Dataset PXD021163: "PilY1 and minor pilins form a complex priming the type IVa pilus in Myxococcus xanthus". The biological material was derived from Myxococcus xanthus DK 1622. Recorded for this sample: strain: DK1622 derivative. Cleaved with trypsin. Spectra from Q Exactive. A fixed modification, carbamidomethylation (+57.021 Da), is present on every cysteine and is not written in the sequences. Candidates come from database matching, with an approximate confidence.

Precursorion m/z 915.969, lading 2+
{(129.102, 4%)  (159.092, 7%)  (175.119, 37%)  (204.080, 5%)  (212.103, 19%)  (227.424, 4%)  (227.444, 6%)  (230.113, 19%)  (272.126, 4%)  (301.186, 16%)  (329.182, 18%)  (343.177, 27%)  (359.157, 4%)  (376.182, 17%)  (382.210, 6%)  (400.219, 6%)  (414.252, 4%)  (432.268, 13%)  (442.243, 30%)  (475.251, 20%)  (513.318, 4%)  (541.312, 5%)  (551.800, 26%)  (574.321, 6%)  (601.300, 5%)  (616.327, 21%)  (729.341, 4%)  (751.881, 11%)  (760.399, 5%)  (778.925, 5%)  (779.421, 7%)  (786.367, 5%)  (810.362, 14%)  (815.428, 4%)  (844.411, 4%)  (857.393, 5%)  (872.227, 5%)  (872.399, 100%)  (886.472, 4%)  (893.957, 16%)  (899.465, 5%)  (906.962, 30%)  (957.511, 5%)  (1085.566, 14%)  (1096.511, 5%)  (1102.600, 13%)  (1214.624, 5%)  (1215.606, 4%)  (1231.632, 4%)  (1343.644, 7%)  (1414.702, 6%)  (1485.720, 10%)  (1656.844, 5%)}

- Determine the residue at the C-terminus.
  Residue: arginine (R).

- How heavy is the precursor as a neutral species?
  Taking the proton mass 1.00728 off the m/z and then multiplying by 2 gives 1829.923 Da.

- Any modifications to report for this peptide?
  Nope.

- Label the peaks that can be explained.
  * 175.12 = y1 +R
* 432.27 = y3 +TR
* 1102.60 = y11
* 551.80 = y11^2
* 1231.63 = y12 +E
* 616.33 = y12^2
* 751.88 = y15^2 +AAE
* 230.11 = b3 +ASA
* 329.18 = b4 +V
* 400.22 = b5 +A
* 729.34 = b8 +AEE
* 786.37 = b9 +G
* 857.39 = b10 +A
* 414.25 = y3-H2O
* 601.30 = y5-NH3
* 815.43 = y7-NH3
* 886.47 = y8-NH3
* 957.51 = y9-NH3
* 1085.57 = y11-NH3
* 1214.62 = y12-NH3
* 1343.64 = y13-NH3
* 1414.70 = y14-NH3
* 1485.72 = y15-NH3
* 212.10 = b3-H2O
* 382.21 = b5-H2O
* 301.19 = a4
* 906.96 = precursor-H2O^2
* 272.13 = internal-AAE

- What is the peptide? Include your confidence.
  ASAVAAEEGAAATLGETRR
P(correct): 99%

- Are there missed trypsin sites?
  It contains 1, located after R18.

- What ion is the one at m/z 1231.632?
  Identity of m/z 1231.632: y12 - the last 12 residues (EGAAATLGETRR), charge 1+.